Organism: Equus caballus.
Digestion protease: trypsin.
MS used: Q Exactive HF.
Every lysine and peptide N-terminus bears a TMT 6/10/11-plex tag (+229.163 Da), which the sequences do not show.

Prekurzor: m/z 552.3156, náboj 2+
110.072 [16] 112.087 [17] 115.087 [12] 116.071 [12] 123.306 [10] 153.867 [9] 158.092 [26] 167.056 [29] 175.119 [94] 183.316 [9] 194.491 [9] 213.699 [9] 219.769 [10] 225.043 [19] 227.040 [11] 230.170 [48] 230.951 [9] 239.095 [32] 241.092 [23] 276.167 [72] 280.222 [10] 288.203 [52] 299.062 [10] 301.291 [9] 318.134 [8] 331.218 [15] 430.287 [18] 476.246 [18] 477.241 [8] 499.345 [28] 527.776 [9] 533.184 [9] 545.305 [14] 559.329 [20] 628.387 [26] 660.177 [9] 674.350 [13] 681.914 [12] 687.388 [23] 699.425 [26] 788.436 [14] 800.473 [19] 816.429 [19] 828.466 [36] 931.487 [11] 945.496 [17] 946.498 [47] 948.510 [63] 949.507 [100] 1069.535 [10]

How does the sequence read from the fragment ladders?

The 2+ precursor at m/z 552.3156 corresponds to a neutral mass of 1102.617 Da.

From a start of water plus a proton (19.018), the y ions read from the C-terminal end:
y1 175.119: +156.101 = R
y2 288.203: +113.084 = L/I
y4 545.305: +257.102 = a gap (could be A + W, or E + Q, in either order)
y5 674.350: +129.045 = E
Spacing between the final y ion and MH+: 429.27 = a gap (could be L/I + S, or T + V, after taking off the terminal +229.16, in either order)

Take a proton (1.007) as the start and read the b series from the N-terminus:
b1 331.218: +330.211 = T with the terminal +229.16
b2 430.287: +99.069 = V
b3 559.329: +129.042 = E
b4 687.388: +128.059 = Q
b5 816.429: +129.041 = E
Delta mass, final b ion to full peptide (MH+ minus water): 269.18 = a gap (could be L/I + R, in either order)

The matched peptide is TVEQEIR, calculated mass 1102.619 Da. Telling L from I takes more than these masses.

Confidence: very strong
Labelled peaks:
175.119  y1 +R
288.203  y2 +I
545.305  y4 +QE
674.350  y5 +E
331.218  b1 +T
430.287  b2 +V
559.329  b3 +E
687.388  b4 +Q
816.429  b5 +E
158.092  y1-NH3
788.436  a5
112.087  imm. R-NH3
230.170  cleaved tag